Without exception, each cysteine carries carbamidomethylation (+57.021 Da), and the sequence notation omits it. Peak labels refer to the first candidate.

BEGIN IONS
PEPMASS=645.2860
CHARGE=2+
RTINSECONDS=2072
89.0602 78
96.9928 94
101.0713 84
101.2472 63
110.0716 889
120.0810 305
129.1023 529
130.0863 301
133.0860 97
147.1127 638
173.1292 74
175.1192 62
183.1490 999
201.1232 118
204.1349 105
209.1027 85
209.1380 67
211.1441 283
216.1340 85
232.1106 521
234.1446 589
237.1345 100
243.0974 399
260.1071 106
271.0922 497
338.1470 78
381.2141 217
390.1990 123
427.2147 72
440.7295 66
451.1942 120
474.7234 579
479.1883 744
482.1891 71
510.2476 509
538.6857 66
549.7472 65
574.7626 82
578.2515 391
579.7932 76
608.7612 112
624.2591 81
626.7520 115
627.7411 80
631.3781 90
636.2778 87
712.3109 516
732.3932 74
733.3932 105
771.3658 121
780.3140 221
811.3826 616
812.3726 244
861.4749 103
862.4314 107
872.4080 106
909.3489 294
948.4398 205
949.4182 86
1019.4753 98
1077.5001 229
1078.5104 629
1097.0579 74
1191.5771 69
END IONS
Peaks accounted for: y1 +K = 147.1127 | y2 +S = 234.1446 | y3 +F = 381.2141 | y6 +SDE = 712.3109 | y7 +V = 811.3826 | y8 +H = 948.4398 | y8^2 = 474.7234 | y9 +A = 1019.4753 | y10^2 +E = 574.7626 | b2 +(+26.02)-DE = 271.0922 | b4 +AH = 479.1883 | b5 +V = 578.2515 | b7 +SD = 780.3140 | b8 +E = 909.3489 | y1-18 = 129.1023 | y1-17 = 130.0863 | y2-18 = 216.1340 | a2 = 243.0974 | a4 = 451.1942 | parent-18^2 = 636.2778 | int(AH) = 209.1027 | int(HV-28) = 209.1380 | int(HV) = 237.1345 | int(EAH) = 338.1470 | immonium H = 110.0716 | immonium F = 120.0810
Peptide call: (+26.02)-DEAHVSDEFSK
How sure: probable, 85%
Monoisotopic mass: 1288.5572 Da
Matched intensity: 59%
Backbone bonds with an ion: 9 of 10
Protein's organism: Mus musculus
Precursor neutral mass: 1288.557 Da

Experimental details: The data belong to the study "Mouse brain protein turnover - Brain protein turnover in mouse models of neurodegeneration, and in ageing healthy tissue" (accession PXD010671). Origin (species): Mus musculus. The study combines metabolic labelling of live mice with heavy lysine (K6) and proteomic profiling to measure protein turnover and abundance in brain and spinal cord. Mouse models of neurodegeneration (TgCRND8, App NL-F knockin, SOD1-G93A) at presymptomatic and symptomatic ages are compared with age-matched wild-type mice, and ageing wild-type mice are also compared. The sample: medium: heavy lysine (13C6-lysine) diet. Peptides were generated by digestion with trypsin. MS/MS on Q Exactive, fragmentation by HCD.